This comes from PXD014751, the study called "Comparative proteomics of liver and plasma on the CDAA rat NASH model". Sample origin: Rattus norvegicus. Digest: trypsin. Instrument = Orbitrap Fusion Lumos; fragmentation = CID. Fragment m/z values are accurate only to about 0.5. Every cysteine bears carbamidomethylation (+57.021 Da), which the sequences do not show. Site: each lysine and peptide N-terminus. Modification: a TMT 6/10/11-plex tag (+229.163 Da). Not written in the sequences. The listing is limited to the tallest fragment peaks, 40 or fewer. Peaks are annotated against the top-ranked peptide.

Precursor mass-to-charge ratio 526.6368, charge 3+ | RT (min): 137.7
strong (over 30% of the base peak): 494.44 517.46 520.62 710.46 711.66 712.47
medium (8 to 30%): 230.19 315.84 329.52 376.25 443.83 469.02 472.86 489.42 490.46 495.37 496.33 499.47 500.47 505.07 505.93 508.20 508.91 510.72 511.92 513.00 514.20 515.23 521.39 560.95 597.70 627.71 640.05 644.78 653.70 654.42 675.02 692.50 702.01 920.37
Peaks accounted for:
692.50  y(5)+
920.37  y(7)+ +PM
496.33  y(8)++ +A
443.83  b(4)++
517.46  b(5)++ +F
560.95  b(6)++ +S
520.62  precursor-H2O+++
First choice: KAPMFSWPR
How sure: confident, 99%
Could also be: none
PTMs: only the fixed ones; Error: -4.3 ppm; Backbone bonds with an ion: 5 of 8; Source protein: Carbamoyl-phosphate synthase [ammonia], mitochondrial (Cps1, P07756); Location: 1309-1317; Cleavage: one end was not made by the enzyme